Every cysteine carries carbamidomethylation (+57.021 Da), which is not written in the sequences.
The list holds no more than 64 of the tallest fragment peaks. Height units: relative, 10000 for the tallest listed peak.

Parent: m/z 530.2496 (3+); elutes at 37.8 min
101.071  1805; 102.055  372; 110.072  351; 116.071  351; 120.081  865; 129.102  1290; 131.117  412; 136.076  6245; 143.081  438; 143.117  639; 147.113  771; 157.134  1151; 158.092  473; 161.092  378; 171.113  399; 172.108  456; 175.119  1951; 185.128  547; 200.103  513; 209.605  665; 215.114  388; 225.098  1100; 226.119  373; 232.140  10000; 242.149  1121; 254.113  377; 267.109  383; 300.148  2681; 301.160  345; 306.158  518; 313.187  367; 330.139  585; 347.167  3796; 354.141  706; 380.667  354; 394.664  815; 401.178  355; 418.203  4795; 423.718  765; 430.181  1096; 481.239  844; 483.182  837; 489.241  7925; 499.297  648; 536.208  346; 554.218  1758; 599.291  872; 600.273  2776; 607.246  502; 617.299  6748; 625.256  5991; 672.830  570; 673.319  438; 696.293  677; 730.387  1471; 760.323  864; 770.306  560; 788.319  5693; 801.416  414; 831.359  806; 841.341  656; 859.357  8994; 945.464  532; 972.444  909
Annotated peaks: 175.12 [y1 +R] | 232.14 [y2 +G] | 347.17 [y3 +N[Deamidated]] | 418.20 [y4 +A] | 209.61 [y4++] | 489.24 [y5 +A] | 617.30 [y6 +Q] | 730.39 [y7 +I] | 801.42 [y8 +A] | 225.10 [b2 +SH] | 354.14 [b3 +E] | 483.18 [b4 +E] | 554.22 [b5 +A] | 625.26 [b6 +A] | 788.32 [b7 +Y] | 394.66 [b7++] | 859.36 [b8 +A] | 430.18 [b8++] | 972.44 [b9 +I] | 158.09 [y1-NH3] | 215.11 [y2-NH3] | 330.14 [y3-NH3] | 401.18 [y4-NH3] | 600.27 [y6-NH3] | 536.21 [b5-H2O] | 607.25 [b6-H2O] | 770.31 [b7-H2O] | 841.34 [b8-H2O] | 760.32 [a7] | 831.36 [a8] | 143.08 [internal AA] | 157.13 [internal AI-CO] | 172.11 [internal QA-CO] | 185.13 [internal AI] | 200.10 [internal QA] | 242.15 [internal IQ] | 267.11 [internal HE] | 313.19 [internal AIQ] | 101.07 [imm(Q)] | 102.06 [imm(E)] | 110.07 [imm(H)] | 136.08 [imm(Y)]
Proposed peptides:
#1 SHEEAAYAIQAAN[Deamidated]GR: 0.99
PTMs: deamidation on N13; Precursor error: -0.5 ppm; Bonds covered: 13 of 14; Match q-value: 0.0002; Observed mass: 1587.727 Da

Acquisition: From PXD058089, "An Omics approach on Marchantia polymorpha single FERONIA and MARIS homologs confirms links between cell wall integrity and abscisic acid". Taxonomy: Marchantia polymorpha. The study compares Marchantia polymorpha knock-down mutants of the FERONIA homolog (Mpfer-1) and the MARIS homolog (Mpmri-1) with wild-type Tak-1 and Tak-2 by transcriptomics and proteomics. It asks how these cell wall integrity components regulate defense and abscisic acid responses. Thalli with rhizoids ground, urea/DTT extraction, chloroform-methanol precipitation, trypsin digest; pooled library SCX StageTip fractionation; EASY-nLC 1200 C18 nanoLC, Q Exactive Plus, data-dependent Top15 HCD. The sample: run type: fraction series; material: thallus with rhizoids; pooled conditions: Tak-1, Tak-2, Mpfer-1, Mpmri-1; extract: strong cation exchange fractionation; fraction: SCX fraction 7. The protein sample was treated with trypsin for digestion. Peptides were fragmented with HCD and the spectra were recorded on Q Exactive Plus.